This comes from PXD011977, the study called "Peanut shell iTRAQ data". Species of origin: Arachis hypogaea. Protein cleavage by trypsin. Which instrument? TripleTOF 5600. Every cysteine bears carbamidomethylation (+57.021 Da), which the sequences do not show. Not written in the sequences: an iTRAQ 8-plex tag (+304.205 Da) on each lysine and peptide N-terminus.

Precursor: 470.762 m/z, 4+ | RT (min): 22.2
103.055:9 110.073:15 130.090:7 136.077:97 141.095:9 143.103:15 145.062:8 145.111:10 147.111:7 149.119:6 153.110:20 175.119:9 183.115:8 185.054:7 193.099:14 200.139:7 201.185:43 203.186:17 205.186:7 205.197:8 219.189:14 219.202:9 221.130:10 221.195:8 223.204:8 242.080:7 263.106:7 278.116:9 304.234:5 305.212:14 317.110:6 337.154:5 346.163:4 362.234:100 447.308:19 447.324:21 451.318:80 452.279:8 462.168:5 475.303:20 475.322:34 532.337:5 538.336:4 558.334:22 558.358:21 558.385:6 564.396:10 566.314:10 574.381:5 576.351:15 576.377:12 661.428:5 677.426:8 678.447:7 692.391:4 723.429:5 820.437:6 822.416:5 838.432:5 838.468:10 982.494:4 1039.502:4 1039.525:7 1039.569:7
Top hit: GLTFDSGGYNIK
Certainty: 0.99
PTMs: only the fixed ones | Chemical formula: C71[13C]14H134N20[15N]2O25 | Monoisotopic mass: 1879.0301 Da | Explained intensity: 50% | Observed mass: 1879.019 Da | Residues whose order the peaks leave open: S6-G8
Fragment assignments: y1 +K 451.318 | y2 +I 564.396 | y3 +N 678.447 | b1 +G 362.234 | b2 +L 475.322 | b3 +T 576.377 | b4 +F 723.429 | b5 +D 838.468 | b8 +SGG 1039.525 | y3-NH3 661.428 | b3-H2O 558.358 | b5-H2O 820.437 | a2 447.324 | internal-SG 145.062 | internal-YN 278.116 | internal-DSGG 317.110 | immonium Y 136.077 | intact tag 305.212